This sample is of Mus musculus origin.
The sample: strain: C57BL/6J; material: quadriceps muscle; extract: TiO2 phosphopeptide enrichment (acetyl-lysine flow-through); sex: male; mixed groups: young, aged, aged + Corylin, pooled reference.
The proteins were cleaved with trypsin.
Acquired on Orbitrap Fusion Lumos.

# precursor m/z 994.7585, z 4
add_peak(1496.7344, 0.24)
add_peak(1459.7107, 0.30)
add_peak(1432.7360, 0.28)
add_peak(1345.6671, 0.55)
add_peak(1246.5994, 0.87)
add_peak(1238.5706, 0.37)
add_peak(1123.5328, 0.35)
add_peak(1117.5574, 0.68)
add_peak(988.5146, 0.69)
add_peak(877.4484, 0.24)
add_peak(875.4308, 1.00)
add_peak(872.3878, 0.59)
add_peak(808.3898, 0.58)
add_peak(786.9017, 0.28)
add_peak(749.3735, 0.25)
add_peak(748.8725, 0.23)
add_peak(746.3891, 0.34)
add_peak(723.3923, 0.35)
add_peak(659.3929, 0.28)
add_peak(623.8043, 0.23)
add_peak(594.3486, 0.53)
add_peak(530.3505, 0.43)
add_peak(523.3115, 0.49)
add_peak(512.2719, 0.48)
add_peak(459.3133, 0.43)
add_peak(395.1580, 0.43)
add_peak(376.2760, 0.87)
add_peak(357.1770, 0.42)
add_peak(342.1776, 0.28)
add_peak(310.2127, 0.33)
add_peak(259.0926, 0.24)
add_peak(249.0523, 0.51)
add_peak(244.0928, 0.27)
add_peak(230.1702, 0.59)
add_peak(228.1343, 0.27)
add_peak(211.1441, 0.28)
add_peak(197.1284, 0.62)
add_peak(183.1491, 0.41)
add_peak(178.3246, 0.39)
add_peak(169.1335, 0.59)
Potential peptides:
1. (+229.16)-SNDK(+72.02)ELEEVNLNNIQDIPIPVLSDLC(+45.99)EAM(+15.99)K(+229.16)	weak
Ions assigned:
| m/z | ion |
|---|---|
| 875.4308 | b5 |
| 376.2760 | y1 |
| 1246.5994 | b8 |
| 988.5146 | b6 |
| 1117.5574 | b7 |
| 197.1284 | PV internal |
| 169.1335 | PV-CO internal |
| 872.3878 | y5 |
| 230.1702 | cleaved tag |
| 808.3898 | y5-CH4SO |
| 1345.6671 | b9 |
| 594.3486 | y3 |
| 523.3115 | y2 |
| 512.2719 | PVLSD internal |
| 530.3505 | y3-CH4SO |
| 459.3133 | y2-CH4SO |
| 357.1770 | IQD internal |
| 183.1491 | IP-CO internal |
| 723.3923 | y4 |
| 1123.5328 | y8-CH4SO |
| 746.3891 | b4 |
| 310.2127 | IPV internal |
| 1459.7107 | b10 |
| 659.3929 | y4-CH4SO |
| 342.1776 | NLN internal |
| 211.1441 | IP internal |
| 1432.7360 | y11-CH4SO |
| 786.9017 | b11++ |
| 228.1343 | NL internal |
| 244.0928 | QD internal |
| 749.3735 | y11++ isotope |
| 1496.7344 | y11 |
| 259.0926 | EE internal |
| 623.8043 | b8++ |
| 748.8725 | y11++ |